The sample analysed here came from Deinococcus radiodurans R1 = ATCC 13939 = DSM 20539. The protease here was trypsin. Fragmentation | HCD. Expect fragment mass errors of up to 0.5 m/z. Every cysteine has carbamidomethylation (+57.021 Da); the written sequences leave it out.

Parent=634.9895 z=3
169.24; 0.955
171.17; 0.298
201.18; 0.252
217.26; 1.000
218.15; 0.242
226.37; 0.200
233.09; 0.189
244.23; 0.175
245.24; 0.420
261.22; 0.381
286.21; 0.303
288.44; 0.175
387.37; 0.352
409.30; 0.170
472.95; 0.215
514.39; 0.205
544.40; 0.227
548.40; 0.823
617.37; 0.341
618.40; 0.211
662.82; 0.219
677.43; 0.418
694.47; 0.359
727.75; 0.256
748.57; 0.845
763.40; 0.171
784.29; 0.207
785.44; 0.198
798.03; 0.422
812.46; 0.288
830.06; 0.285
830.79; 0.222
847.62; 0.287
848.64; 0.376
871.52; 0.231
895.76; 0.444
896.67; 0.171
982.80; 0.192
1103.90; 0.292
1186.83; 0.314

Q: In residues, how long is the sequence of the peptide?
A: The peptide has 16 residues.

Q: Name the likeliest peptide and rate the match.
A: IMSAIHM(ox)QQVAEPYIR (confidence 0.85); IM(ox)SAIHMQQVAEPYIR (confidence 0.10)
Too few site-determining ions to place the modification firmly.

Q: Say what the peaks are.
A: 217.26 a2, 226.37 y3++, 245.24 b2, 288.44 y2, 548.40 y4, 677.43 y5, 694.47 y11++, 748.57 y6, 830.06 y14++, 847.62 y7, 895.76 y15++

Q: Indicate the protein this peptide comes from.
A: Uridylate kinase (pyrH, Q9RU81), residues 105 to 120.

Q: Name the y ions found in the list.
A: y2, y3, y4, y5, y6, y7, y11, y14 and y15.

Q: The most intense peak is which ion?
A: m/z 217.26 represents a2, namely the first 2 residues (IM), charge 1+, minus CO.